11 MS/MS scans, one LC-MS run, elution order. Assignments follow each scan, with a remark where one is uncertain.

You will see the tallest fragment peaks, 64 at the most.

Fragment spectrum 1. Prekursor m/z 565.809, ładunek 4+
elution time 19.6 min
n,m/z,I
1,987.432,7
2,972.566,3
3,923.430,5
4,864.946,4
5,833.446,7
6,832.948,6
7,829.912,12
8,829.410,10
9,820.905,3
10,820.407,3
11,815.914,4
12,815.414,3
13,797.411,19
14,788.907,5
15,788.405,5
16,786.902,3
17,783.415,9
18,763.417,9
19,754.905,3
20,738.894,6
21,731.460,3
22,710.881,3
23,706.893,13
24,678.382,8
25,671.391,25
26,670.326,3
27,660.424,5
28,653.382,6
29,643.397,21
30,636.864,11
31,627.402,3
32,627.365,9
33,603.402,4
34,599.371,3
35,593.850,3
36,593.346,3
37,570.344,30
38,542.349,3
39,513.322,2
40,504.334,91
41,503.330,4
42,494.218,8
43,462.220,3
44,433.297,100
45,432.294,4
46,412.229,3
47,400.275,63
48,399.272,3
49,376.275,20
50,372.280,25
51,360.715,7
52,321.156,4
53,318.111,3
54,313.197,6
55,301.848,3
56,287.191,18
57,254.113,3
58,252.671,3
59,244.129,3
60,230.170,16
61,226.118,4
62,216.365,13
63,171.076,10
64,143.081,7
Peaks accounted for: {"y(1) +K(tmt)": 376.275, "y(2) +G": 433.297, "y(3) +A": 504.334, "y(3)^2": 252.671, "y(4) +V": 603.402, "y(5) +G": 660.424, "y(6) +A": 731.460, "y(9) +P(ox)GA": 972.566, "y(11)^2 +GR": 593.346, "y(12)^2 +S": 636.864, "y(14)^2 +GM(ox)": 738.894, "b(1) +(tmt)-G": 287.191, "b(2) +L": 400.275, "b(3) +P(ox)": 513.322, "b(4) +G": 570.344, "b(5) +T": 671.391, "b(16)^2": 829.410, "y(5)-NH3": 643.397, "y(14)-CH4SO^2": 706.893, "y(15)-NH3^2": 786.902, "b(5)-H2O": 653.382, "b(16)-H2O^2": 820.407, "b(16)-NH3^2": 820.905, "a(2)": 372.280, "a(4)": 542.349, "internal-AA": 143.081, "internal-P(ox)G": 171.076, "internal-P(ox)GM(ox)": 318.111, "intact tag": 230.170, "y(11)^2 iso1": 593.850, "b(16)^2 iso1": 829.912}
Peptide call: (tmt)-GLP(ox)GTP(ox)GM(ox)SGRP(ox)GAAGVAGK(tmt) - more likely than not, 75%; or another sequence or form - less likely, 25%

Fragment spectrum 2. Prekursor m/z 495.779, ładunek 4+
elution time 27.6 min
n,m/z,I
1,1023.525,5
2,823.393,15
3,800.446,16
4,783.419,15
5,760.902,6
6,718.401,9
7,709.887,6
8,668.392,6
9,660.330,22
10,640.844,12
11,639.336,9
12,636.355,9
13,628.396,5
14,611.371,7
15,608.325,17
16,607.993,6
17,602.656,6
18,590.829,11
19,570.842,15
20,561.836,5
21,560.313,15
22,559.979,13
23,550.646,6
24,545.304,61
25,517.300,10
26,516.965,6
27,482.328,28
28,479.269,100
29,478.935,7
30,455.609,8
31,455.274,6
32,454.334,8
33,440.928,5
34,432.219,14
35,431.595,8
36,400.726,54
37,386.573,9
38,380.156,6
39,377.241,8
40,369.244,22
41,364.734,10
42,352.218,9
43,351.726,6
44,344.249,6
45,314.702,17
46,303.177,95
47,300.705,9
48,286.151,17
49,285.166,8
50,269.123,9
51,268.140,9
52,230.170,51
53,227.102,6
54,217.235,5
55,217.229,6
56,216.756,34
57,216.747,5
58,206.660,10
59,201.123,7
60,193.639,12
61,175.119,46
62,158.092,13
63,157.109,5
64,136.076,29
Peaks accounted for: nothing assigned
Peptide call: none found

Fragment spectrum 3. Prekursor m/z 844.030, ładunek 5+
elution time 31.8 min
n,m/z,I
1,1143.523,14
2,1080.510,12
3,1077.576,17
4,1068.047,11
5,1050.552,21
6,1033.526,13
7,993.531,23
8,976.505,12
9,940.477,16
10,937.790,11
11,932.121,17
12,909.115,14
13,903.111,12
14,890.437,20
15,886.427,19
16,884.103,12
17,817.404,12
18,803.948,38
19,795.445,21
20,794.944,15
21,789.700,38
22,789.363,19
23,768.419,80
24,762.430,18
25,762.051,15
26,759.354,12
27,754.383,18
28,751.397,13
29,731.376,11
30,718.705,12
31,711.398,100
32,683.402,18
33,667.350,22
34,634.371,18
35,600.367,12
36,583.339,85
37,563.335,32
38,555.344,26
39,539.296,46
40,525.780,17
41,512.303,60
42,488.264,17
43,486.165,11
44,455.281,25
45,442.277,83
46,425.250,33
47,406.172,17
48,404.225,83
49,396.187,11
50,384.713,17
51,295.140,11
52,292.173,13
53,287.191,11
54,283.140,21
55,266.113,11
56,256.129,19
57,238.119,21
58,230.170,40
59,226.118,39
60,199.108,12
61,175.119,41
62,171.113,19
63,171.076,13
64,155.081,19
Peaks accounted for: {"y(1) +R": 175.119, "y(4) +TGA": 404.225, "b(1) +(tmt)-G": 287.191, "b(3) +PA": 455.281, "b(4) +G": 512.303, "b(5) +A": 583.339, "b(6) +Q": 711.398, "b(7) +G": 768.419, "b(9) +PQ": 993.531, "b(10) +G": 1050.552, "b(7)-NH3": 751.397, "b(9)-NH3": 976.505, "b(10)-NH3": 1033.526, "a(5)": 555.344, "a(6)": 683.402, "internal-PAG": 226.118, "internal-GPT-H2O": 238.119, "internal-GPT": 256.129, "internal-QGP": 283.140, "intact tag": 230.170}
Peptide call: (tmt)-GPAGAQGPQGPTGLSGPTGEMGQTGSDGK(tmt)DGAK(tmt)GDTGAR with an M+3 precursor - more likely than not, 80%; or (tmt)-GPAGAQGPQGPTGLSGPTGEMGQ(deam)TGSDGK(tmt)DGAK(tmt)GDTGAR with an M+2 precursor - less likely, 10%
A deamidated peptide is hard to tell from a heavier isotope of the unmodified one.

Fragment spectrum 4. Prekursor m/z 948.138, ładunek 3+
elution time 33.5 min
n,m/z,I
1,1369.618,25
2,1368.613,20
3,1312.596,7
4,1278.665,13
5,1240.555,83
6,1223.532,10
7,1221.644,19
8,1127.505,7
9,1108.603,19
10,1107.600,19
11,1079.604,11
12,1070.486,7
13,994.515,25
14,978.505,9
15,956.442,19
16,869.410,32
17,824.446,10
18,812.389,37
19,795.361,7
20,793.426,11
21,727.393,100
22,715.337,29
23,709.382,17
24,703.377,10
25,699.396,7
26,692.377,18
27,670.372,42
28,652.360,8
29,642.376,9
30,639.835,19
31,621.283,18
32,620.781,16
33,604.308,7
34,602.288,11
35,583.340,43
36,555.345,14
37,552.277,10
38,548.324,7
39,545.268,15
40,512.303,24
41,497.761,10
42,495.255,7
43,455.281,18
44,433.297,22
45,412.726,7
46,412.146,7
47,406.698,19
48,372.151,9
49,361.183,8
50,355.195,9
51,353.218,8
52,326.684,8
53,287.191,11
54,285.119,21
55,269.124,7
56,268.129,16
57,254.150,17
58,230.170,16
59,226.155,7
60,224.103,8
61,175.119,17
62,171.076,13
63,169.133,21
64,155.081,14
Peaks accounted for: {"y(1) +R": 175.119, "y(3) +GE": 361.183, "y(5) +PS": 545.268, "y(6) +G": 602.288, "y(7) +P(ox)": 715.337, "y(8) +P": 812.389, "y(8)^2": 406.698, "y(9) +G": 869.410, "y(10) +S": 956.442, "y(11) +N": 1070.486, "y(12) +G": 1127.505, "y(13) +P(ox)": 1240.555, "y(13)^2": 620.781, "y(15) +GA": 1368.613, "b(1) +(tmt)-G": 287.191, "b(3) +PA": 455.281, "b(4) +G": 512.303, "b(5) +A": 583.340, "b(6) +S": 670.372, "b(7) +G": 727.393, "b(8) +P": 824.446, "b(10) +P(ox)G": 994.515, "b(11) +L": 1107.600, "b(12) +N": 1221.644, "b(13) +G": 1278.665, "y(8)-NH3": 795.361, "y(13)-NH3": 1223.532, "b(6)-H2O": 652.360, "b(7)-H2O": 709.382, "a(5)": 555.345, "a(6)": 642.376, "a(7)": 699.396, "a(11)": 1079.604, "internal-GP": 155.081, "internal-P(ox)G": 171.076, "internal-GPV": 254.150, "internal-GPP(ox)": 268.129, "internal-NGP": 269.124, "internal-P(ox)GN": 285.119, "internal-P(ox)GNS": 372.151, "internal-PP(ox)GLN": 495.255, "internal-PP(ox)GLNG": 552.277, "intact tag": 230.170, "y(13)^2 iso1": 621.283, "b(11) iso1": 1108.603, "y(15) iso1": 1369.618}
Peptide call: (tmt)-GPAGASGPP(ox)GLNGPVGAP(ox)GNSGPP(ox)GPSGER - more likely than not, 75%; or another sequence or form - less likely, 25%

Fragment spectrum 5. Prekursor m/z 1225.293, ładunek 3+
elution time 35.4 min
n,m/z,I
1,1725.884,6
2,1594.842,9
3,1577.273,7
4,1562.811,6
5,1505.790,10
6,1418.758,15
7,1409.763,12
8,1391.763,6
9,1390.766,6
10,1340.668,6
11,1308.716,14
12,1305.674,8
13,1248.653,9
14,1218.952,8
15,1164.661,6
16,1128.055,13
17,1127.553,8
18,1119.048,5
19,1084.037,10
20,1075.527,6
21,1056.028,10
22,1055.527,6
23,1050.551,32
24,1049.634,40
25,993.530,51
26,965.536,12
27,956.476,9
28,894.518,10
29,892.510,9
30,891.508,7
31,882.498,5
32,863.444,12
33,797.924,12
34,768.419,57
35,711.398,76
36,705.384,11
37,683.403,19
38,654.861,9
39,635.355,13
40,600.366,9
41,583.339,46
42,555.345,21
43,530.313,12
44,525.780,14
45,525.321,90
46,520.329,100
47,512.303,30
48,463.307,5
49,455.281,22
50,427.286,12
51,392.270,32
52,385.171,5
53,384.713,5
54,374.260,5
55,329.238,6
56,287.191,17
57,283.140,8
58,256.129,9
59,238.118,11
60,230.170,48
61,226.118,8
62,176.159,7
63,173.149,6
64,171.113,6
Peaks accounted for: {"y(13)": 1725.884, "y(13)^2": 863.444, "y(15)^2 +GE": 956.476, "y(17)^2 +PT": 1055.527, "y(18)^2 +G": 1084.037, "y(19)^2 +S": 1127.553, "b(1) +(tmt)-G": 287.191, "b(3) +PA": 455.281, "b(4) +G": 512.303, "b(5) +A": 583.339, "b(6) +Q": 711.398, "b(7) +G": 768.419, "b(9) +PQ": 993.530, "b(10) +G": 1050.551, "b(12) +PT": 1248.653, "b(13) +G": 1305.674, "b(14) +L": 1418.758, "b(15) +S": 1505.790, "b(16) +G": 1562.811, "y(18)-NH3^2": 1075.527, "y(19)-NH3^2": 1119.048, "a(3)": 427.286, "a(5)": 555.345, "a(6)": 683.403, "a(9)": 965.536, "a(14)": 1390.766, "prec-NH3^3": 1218.952, "internal-GL": 171.113, "internal-PQ": 226.118, "internal-GPT-H2O": 238.118, "internal-GPT": 256.129, "internal-QGP": 283.140, "internal-PTGE": 385.171, "internal-DGK(tmt)": 530.313, "intact tag": 230.170, "y(17)^2 iso1": 1056.028, "y(19)^2 iso1": 1128.055, "a(14) iso1": 1391.763}
Peptide call: (tmt)-GPAGAQGPQGPTGLSGPTGEM(ox)GQTGSDGK(tmt)DGAK(tmt) with an M+2 precursor - highly likely, 90%
Cleavages seen: 15 of 32
Order not fixed by the main ion series: P2-A3, P8-Q9, P11-T12, P17-T18, G19-E20, M21-K33

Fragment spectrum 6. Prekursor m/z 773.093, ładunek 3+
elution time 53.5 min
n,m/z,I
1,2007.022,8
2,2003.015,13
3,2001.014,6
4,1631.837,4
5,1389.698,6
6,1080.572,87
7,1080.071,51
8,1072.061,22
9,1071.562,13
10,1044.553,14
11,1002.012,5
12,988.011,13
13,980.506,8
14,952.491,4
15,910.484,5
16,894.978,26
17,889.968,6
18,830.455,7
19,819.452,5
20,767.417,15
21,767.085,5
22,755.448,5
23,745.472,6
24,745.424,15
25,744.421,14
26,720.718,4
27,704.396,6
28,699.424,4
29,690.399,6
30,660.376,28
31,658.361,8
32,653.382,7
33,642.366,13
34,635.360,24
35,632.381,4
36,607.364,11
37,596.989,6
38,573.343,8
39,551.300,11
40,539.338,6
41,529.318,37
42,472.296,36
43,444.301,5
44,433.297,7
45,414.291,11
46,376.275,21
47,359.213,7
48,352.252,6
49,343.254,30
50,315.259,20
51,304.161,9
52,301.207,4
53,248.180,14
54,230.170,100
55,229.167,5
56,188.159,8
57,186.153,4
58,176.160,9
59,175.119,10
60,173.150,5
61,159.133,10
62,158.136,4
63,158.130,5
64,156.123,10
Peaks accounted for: {"y(1) +K(tmt)": 376.275, "y(2) +Y": 539.338, "y(3) +N": 653.382, "y(5) +QE": 910.484, "y(9)^2": 830.455, "y(10)^2 +E": 894.978, "y(10)^3": 596.989, "y(11)^2 +D": 952.491, "y(12)^2 +A": 988.011, "b(1) +(tmt)-L": 343.254, "b(2) +A": 414.291, "b(3) +D": 529.318, "b(4) +E": 658.361, "b(8)^2": 704.396, "b(11)^2 +QEN": 889.968, "a(1)": 315.259, "prec-H2O^3": 767.085, "prec-NH3^3": 767.417, "intact tag": 230.170}
Peptide call: (tmt)-LADELK(tmt)QEQENYK(tmt) with a sodium ion in place of a proton (+21.982 Da) (unlocalised) - highly likely, 90%

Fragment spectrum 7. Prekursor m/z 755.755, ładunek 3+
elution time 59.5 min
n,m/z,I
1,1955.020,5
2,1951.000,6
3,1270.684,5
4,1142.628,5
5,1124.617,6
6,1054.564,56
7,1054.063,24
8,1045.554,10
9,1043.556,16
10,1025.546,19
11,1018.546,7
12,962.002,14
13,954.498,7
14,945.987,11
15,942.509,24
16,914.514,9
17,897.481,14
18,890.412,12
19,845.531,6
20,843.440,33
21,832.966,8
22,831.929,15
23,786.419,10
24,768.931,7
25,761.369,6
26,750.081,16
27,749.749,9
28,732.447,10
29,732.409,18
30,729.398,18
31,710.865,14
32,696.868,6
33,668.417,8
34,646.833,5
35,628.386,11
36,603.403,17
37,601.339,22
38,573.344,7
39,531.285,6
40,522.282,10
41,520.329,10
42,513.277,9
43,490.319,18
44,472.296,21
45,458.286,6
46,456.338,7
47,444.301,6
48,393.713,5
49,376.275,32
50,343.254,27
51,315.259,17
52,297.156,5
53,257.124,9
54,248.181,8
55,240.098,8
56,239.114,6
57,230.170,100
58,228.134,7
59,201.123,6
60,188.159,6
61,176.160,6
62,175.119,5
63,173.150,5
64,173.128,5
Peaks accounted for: nothing assigned
Peptide call: unidentified

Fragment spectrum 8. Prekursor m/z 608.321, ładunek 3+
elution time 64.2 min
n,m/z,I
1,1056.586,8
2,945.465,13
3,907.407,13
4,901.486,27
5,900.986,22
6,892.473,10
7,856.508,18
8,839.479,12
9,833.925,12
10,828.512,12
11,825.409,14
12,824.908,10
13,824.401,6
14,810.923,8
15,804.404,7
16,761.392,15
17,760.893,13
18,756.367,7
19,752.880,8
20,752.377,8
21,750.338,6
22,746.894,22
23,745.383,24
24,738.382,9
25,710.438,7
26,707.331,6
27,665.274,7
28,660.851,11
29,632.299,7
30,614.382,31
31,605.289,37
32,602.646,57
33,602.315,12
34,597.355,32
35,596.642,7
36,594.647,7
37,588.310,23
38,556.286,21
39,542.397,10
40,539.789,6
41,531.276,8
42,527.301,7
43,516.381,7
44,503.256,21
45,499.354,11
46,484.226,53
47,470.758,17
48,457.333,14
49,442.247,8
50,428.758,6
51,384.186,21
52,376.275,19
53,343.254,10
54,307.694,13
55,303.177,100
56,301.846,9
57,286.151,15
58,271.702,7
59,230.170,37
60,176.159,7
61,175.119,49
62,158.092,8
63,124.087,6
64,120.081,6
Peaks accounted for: {"y(1) +R": 175.119, "y(2) +Q": 303.177, "y(4) +AE": 503.256, "y(6)^2 +LE(na)": 384.186, "y(8)^2 +AE": 484.226, "y(10)^2 +LE": 605.289, "b(1) +(tmt)-I": 343.254, "b(2) +R": 499.354, "b(3) +D": 614.382, "b(3)^2": 307.694, "b(5) +LE": 856.508, "b(5)^2": 428.758, "b(7) +AE": 1056.586, "b(9)^2 +LE(na)": 660.851, "b(11)^2 +AE": 760.893, "y(1)-NH3": 158.092, "y(2)-NH3": 286.151, "y(6)-NH3": 750.338, "b(3)-NH3": 597.355, "b(4)-NH3": 710.438, "b(5)-NH3": 839.479, "b(11)-NH3^2": 752.377, "a(5)": 828.512, "prec-H2O^3": 602.315, "prec-NH3^3": 602.646, "intact tag": 230.170, "b(11)-NH3^2 iso1": 752.880, "b(11)^2 iso1": 761.392}
Peptide call: (tmt)-IRDLEAELEAEQR plus a sodium ion in place of a proton (+21.982 Da), site not determined - highly likely, 90%

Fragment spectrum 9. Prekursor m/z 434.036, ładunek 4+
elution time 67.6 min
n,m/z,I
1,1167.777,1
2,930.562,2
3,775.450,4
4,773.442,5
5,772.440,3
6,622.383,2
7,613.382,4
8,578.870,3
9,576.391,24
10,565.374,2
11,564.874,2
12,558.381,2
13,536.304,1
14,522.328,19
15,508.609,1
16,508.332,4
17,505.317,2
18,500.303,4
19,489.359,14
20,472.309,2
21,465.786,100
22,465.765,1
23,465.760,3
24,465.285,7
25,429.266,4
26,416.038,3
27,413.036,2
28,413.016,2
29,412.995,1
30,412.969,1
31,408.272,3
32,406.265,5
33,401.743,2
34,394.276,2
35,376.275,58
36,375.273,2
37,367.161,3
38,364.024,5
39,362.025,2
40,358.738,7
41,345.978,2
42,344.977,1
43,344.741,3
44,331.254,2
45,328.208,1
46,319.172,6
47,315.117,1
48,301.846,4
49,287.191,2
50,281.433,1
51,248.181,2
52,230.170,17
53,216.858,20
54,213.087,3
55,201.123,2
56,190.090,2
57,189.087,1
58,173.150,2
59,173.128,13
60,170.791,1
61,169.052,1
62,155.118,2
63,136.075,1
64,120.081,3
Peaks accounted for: {"y(1) +K(tmt)": 376.275, "y(2) +L": 489.359, "y(3) +S": 576.391, "b(2)^2 +(tmt)-K(tmt)E": 358.738, "b(3)^2 +V": 408.272, "b(4) +D": 930.562, "b(4)^2": 465.786, "b(5)^2 +L": 522.328, "b(6)^2 +L": 578.870, "b(7)^2 +S": 622.383, "y(3)-H2O": 558.381, "b(7)-H2O^2": 613.382, "internal-LS-CO": 173.128, "internal-LS": 201.123, "intact tag": 230.170}
Peptide call: (tmt)-K(tmt)EVDLLSLK(tmt) with an M+1 precursor - almost certain, 99%
Cleavages seen: 7 of 8
Order not fixed by the main ion series: K1-E2

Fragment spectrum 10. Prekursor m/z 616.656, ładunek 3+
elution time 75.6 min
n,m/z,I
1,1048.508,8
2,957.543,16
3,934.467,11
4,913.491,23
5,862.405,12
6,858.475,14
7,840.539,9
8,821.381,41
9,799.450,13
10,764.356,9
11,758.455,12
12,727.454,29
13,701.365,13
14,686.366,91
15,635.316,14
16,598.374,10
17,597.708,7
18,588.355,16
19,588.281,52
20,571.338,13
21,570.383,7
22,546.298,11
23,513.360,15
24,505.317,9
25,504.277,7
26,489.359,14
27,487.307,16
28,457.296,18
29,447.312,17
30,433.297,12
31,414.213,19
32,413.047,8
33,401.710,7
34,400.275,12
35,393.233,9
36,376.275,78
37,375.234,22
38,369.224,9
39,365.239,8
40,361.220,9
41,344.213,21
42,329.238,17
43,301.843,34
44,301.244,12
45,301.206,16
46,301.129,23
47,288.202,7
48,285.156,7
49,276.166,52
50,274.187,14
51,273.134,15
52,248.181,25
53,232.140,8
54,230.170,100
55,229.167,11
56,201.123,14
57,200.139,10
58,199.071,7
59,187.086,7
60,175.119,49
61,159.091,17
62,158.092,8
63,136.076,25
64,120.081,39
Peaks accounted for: {"y(1) +R": 175.119, "y(2) +L": 288.202, "y(3) +S": 375.234, "y(4) +E": 504.277, "y(5) +M": 635.316, "y(6) +E": 764.356, "y(7) +G": 821.381, "y(8) +L": 934.467, "y(9) +N": 1048.508, "b(1) +(tmt)-N": 344.213, "b(2) +L": 457.296, "b(3) +N": 571.338, "b(4) +D": 686.366, "b(5) +L": 799.450, "b(6) +N": 913.491, "y(1)-NH3": 158.092, "internal-NLG": 285.156, "intact tag": 230.170}
Peptide call: (tmt)-NLNDLNLGEMESLR with an M+1 precursor - almost certain, 99%
Cleavages seen: 13 of 13
Order not fixed by the main ion series: none

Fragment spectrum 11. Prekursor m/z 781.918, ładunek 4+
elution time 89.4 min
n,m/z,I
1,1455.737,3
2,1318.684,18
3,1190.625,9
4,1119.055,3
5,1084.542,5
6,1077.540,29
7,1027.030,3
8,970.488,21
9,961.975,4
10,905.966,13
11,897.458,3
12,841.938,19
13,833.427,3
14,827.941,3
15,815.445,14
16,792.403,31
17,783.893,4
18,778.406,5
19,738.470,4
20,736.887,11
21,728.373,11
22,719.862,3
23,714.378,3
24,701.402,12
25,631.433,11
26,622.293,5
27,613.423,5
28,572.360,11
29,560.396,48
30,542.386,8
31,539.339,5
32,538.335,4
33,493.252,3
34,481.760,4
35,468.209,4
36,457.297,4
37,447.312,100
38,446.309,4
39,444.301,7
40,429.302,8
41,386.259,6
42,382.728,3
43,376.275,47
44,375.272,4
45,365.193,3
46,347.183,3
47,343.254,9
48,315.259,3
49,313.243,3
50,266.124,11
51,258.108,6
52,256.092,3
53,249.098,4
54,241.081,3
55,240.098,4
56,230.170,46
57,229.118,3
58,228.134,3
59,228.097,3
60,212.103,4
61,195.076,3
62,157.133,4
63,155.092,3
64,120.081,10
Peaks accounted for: {"y(1) +K(tmt)": 376.275, "y(2) +A": 447.312, "y(3) +L": 560.396, "y(4) +A": 631.433, "b(1) +(tmt)-L": 343.254, "b(2) +T": 444.301, "b(3) +Q": 572.360, "b(4) +E": 701.402, "b(5) +N": 815.445, "b(7) +FD": 1077.540, "b(8) +L": 1190.625, "b(9) +Q": 1318.684, "b(10) +H": 1455.737, "b(10)^2": 728.373, "b(11)^2 +Q": 792.403, "b(12)^2 +V": 841.938, "b(13)^2 +Q": 905.966, "b(14)^2 +E": 970.488, "b(15)^2 +L": 1027.030, "b(16)^2 +D": 1084.542, "y(2)-H2O": 429.302, "y(3)-H2O": 542.386, "y(4)-H2O": 613.423, "b(10)-NH3^2": 719.862, "b(11)-NH3^2": 783.893, "b(12)-NH3^2": 833.427, "b(13)-NH3^2": 897.458, "b(14)-NH3^2": 961.975, "b(17)-H2O^2": 1119.055, "a(1)": 315.259, "internal-QV": 228.134, "internal-DL": 229.118, "internal-AN(-nh3)A": 240.098, "internal-SAN(-nh3)": 256.092, "internal-QE": 258.108, "internal-QH": 266.124, "internal-HQV": 365.193, "internal-QHQV": 493.252, "imm(F)": 120.081, "intact tag": 230.170}
Peptide call: (tmt)-LTQENFDLQHQVQELDSAN(-nh3)AALAK(tmt) - less likely, 35%; or another sequence or form - more likely than not, 65%

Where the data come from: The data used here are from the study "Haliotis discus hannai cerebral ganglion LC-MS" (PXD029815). Origin (species): Haliotis discus hannai. Conditions of this sample: run type: fraction series; material: cerebral ganglion; time of day: 00:00 (group D) and 12:00 (group L) mixed in TMT set. Proteins were digested with trypsin. Instrument = LTQ FT; fragmentation = HCD.